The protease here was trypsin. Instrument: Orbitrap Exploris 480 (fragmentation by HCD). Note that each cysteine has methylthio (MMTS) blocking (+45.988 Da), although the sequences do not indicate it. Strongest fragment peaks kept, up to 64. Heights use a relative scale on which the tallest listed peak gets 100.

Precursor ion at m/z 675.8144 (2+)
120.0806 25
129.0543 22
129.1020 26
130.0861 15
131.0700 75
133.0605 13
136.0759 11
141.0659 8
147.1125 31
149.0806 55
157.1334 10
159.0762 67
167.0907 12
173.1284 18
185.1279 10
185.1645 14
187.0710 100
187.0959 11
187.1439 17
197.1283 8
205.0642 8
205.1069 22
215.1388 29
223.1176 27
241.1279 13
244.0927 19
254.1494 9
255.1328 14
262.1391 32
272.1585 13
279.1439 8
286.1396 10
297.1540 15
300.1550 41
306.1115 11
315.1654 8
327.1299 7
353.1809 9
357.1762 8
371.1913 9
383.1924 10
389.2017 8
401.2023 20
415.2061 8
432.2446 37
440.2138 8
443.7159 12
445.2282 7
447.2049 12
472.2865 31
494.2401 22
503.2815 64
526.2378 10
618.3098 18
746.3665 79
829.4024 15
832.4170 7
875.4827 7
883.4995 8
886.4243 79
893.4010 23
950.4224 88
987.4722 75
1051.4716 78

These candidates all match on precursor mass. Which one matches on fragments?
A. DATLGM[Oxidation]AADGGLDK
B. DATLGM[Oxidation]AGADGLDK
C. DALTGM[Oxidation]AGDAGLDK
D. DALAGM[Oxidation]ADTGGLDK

Result: C, DALTGM[Oxidation]AGDAGLDK.

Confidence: 99%
Peak assignments:
- 129.10: y1-H2O
- 130.09: y1-NH3
- 147.11: y1
- 157.13: int(AL-CO)
- 159.08: a2
- 185.13: int(AL)
- 187.07: b2
- 187.14: int(LT-CO)
- 197.13: int(LT-H2O)
- 205.06: int(GM[Oxidation])
- 215.14: int(LT)
- 244.09: int(AGD)
- 262.14: y2
- 272.16: a3
- 286.14: int(GLD)
- 300.16: b3
- 306.11: int(TGM[Oxidation])
- 357.18: int(DAGL)
- 383.19: b4-H2O
- 401.20: b4
- 415.21: y9-CH4SO 2+
- 432.24: y4
- 440.21: b5-H2O
- 447.20: y9 2+
- 494.24: y11-CH4SO 2+
- 503.28: y5
- 526.24: y11 2+
- 618.31: y6
- 746.37: y8
- 829.40: y9-CH4SO
- 886.42: y10-CH4SO
- 893.40: y9
- 950.42: y10
- 987.47: y11-CH4SO
- 1051.47: y11